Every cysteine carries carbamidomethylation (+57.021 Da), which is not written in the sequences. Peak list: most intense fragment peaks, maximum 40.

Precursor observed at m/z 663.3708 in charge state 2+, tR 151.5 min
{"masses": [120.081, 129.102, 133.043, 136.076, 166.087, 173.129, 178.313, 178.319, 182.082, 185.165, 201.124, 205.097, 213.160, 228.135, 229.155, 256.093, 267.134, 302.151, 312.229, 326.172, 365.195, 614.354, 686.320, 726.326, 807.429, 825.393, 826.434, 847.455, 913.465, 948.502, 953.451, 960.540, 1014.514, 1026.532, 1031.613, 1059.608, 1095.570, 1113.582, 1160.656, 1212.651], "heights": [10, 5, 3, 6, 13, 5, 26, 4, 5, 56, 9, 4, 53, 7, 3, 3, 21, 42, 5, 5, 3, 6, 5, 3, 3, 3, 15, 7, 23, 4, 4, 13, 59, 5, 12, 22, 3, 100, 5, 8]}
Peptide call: IVVTSPDLLVTF + a sodium ion in place of a proton (+21.982 Da) (site open), probable
Identified fragments:
imm. F: 120.081
y1: 166.087
int(VT-28): 173.129
a2: 185.165
int(VT): 201.124
b2: 213.160
y2: 267.134
b3: 312.229
y7: 826.434
b8: 847.455
y8: 913.465
b9: 960.540
y9: 1014.514
a10: 1031.613
b10: 1059.608
y10-18: 1095.570
y10: 1113.582
b11: 1160.656
y11: 1212.651

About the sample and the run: This one is from Homo sapiens. Conditions of this sample: method: Orbitrap Fusion Lumos, chymotrypsin digest, EThcD. Digested with chymotrypsin. Precursor fragmentation: HCD.